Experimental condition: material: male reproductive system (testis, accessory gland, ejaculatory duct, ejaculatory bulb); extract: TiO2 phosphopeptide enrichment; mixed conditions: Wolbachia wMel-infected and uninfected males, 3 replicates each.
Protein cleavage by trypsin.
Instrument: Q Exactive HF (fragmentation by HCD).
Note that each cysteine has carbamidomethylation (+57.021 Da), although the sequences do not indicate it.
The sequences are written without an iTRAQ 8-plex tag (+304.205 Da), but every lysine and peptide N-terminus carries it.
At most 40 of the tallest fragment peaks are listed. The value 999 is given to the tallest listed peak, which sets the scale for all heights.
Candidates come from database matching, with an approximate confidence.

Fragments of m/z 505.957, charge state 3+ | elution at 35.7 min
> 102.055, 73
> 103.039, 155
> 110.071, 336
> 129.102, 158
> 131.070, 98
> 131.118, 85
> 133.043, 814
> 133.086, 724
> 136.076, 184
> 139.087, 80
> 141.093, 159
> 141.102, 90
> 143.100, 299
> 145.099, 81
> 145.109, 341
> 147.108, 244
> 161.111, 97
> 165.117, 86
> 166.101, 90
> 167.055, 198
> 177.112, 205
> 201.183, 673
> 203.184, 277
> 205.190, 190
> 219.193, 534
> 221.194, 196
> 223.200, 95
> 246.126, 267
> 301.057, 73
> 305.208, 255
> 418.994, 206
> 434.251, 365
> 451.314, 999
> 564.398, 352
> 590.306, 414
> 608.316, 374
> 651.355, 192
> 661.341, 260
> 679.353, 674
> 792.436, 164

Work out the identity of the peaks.
451.314 (y1); 133.043 (immonium C(cam)); 679.353 (b4); 590.306 (b3-H2O); 608.316 (b3); 434.251 (b1); 564.398 (y2); 661.341 (b4-H2O); 305.208 (tag ion); 651.355 (a4); 792.436 (b5); 102.055 (immonium E)

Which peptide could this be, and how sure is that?
ESSALCLK
P(correct): 0.99

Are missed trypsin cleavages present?
The peptide contains none.